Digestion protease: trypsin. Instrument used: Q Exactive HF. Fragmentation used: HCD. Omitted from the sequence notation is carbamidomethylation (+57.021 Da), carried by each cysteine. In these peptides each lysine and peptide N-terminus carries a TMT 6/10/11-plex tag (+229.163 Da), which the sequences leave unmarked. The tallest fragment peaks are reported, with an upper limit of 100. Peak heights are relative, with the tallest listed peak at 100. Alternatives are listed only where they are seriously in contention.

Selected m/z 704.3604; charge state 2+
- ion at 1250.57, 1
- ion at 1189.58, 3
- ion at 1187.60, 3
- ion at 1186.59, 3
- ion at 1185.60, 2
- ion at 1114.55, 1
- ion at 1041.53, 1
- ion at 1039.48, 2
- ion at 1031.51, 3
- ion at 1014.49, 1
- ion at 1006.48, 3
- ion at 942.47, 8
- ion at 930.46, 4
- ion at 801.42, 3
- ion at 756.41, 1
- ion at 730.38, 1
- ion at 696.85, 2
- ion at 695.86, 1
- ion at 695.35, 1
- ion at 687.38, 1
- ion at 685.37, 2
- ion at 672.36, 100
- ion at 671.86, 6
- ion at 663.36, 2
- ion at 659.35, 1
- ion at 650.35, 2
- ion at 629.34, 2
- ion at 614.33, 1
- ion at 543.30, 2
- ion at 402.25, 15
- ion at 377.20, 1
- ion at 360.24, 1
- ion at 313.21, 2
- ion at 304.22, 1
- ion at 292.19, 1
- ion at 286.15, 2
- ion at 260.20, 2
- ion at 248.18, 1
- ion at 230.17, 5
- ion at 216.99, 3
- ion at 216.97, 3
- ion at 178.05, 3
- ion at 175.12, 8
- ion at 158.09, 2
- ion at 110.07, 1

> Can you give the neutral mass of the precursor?
Subtract 1.00728 from the m/z and multiply the result by 2: 1406.706 Da.

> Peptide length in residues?
A total of 11 residues.

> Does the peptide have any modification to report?
Yes, it bears oxidation on M1.

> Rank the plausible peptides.
M(ox)TEAAAADVQR (confidence 99%)

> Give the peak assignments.
precursor-CH4SO^2 = 672.36, y3 = 402.25, b8-CH4SO = 942.47, y1 = 175.12, whole tag = 230.17, y9 = 930.46, y10 = 1031.51, y8 = 801.42, b3-CH4SO = 543.30, y2-NH3 = 286.15, b5-CH4SO = 685.37, y1-NH3 = 158.09, y7 = 730.38, b1 = 377.20, b4-CH4SO = 614.33, b6-CH4SO = 756.41, y6 = 659.35, y10-NH3 = 1014.49, precursor-H2O^2 iso1 = 695.86, precursor-H2O^2 = 695.35

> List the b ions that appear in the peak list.
b1.

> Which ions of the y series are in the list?
y1, y3, y6, y7, y8, y9 and y10.